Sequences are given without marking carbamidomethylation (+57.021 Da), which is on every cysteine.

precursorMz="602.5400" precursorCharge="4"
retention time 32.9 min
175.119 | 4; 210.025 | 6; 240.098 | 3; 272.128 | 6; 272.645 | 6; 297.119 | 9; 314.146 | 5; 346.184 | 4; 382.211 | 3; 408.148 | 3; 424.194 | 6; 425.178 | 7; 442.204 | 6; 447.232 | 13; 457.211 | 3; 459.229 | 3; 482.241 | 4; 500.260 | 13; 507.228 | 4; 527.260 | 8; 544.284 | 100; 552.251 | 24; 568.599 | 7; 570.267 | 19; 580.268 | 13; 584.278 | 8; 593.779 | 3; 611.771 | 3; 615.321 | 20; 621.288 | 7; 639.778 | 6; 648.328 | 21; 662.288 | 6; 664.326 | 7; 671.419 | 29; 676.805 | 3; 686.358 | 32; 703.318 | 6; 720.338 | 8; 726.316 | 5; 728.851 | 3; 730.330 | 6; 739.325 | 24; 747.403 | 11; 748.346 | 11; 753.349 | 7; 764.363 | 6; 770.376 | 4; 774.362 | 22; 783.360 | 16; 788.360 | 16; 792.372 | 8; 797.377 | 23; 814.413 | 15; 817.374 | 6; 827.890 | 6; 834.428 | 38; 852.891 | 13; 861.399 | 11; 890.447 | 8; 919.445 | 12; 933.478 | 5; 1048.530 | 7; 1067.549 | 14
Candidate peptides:
* QGQQQPAAAAEHTPGVQAAPTGNR plus a sodium ion in place of a proton (+21.982 Da), site not determined | 0.90
Species: Chlamydomonas reinhardtii | Observed mass: 2406.131 Da
Peak labels: y5 at 544.284, y7 at 686.358, b5-H2O at 552.251, b15-NH3²⁺ at 739.325, b16²⁺ at 797.377, y6 at 615.321, b5 at 570.267, b16-H2O²⁺ at 788.360, y8 at 814.413, y11 at 1067.549, b17-NH3²⁺ at 852.891, y4 at 447.232, y19²⁺ at 919.445, b17²⁺ at 861.399, b3-NH3 at 297.119, b8-NH3 at 792.372, y5-NH3 at 527.260, b7-H2O at 720.338, b4-NH3 at 425.178, y15²⁺ at 764.363, b4-H2O at 424.194, b4 at 442.204, y5²⁺ at 272.645, b13-NH3²⁺ at 662.288, b3 at 314.146, y1 at 175.119, y3 at 346.184, b12-NH3²⁺ at 611.771, internal PGVQ at 382.211, y14²⁺ at 728.851

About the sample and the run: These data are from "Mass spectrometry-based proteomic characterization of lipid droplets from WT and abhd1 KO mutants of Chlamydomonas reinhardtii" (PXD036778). The sample originates from Chlamydomonas reinhardtii. The sample: material: isolated lipid droplets; treatment: nitrogen starvation; genotype: abhd1-1 knockout. Protease for the digest: trypsin. Recorded on Q Exactive HF.